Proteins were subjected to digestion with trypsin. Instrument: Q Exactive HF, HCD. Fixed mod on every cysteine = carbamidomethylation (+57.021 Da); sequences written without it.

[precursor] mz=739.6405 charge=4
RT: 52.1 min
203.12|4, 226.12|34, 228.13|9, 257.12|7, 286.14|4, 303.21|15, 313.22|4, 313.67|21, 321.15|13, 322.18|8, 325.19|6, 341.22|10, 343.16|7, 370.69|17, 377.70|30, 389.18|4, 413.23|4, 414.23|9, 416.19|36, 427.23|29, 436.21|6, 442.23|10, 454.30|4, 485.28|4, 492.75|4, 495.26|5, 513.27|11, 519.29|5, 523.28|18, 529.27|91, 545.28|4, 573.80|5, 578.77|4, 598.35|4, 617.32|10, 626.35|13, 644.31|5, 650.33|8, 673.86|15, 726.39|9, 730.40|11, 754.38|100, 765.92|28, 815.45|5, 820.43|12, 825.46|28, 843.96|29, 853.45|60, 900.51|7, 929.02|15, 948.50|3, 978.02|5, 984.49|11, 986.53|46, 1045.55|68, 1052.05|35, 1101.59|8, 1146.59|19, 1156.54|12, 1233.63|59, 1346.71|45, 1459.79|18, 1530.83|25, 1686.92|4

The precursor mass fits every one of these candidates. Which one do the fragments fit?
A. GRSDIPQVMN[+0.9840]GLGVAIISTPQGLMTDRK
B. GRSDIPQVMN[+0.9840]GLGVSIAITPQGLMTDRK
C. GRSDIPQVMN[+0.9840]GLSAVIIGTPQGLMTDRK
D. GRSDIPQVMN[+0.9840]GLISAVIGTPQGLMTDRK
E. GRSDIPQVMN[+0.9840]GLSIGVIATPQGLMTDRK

Answer: A

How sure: firm
Fragment matches: 303.21 = y2; 519.29 = y4; 650.33 = y5; 820.43 = y7; 948.50 = y8; 1045.55 = y9; 523.28 = y9++; 1146.59 = y10; 573.80 = y10++; 1233.63 = y11; 617.32 = y11++; 1346.71 = y12; 673.86 = y12++; 1459.79 = y13; 730.40 = y13++; 1530.83 = y14; 765.92 = y14++; 815.45 = y15++; 1686.92 = y16; 843.96 = y16++; 900.51 = y17++; 929.02 = y18++; 986.53 = y19++; 1052.05 = y20++; 1101.59 = y21++; 416.19 = b4; 529.27 = b5; 313.67 = b6++; 754.38 = b7; 377.70 = b7++; 853.45 = b8; 427.23 = b8++; 984.49 = b9; 492.75 = b9++; 1156.54 = b11; 578.77 = b11++; 978.02 = y19-NH3++; 726.39 = a7; 825.46 = a8; 226.12 = int. PQ; 228.13 = int. QV; 286.14 = int. N[+0.9840]GL; 325.19 = int. PQV; 341.22 = int. LGVA; 343.16 = int. N[+0.9840]GLG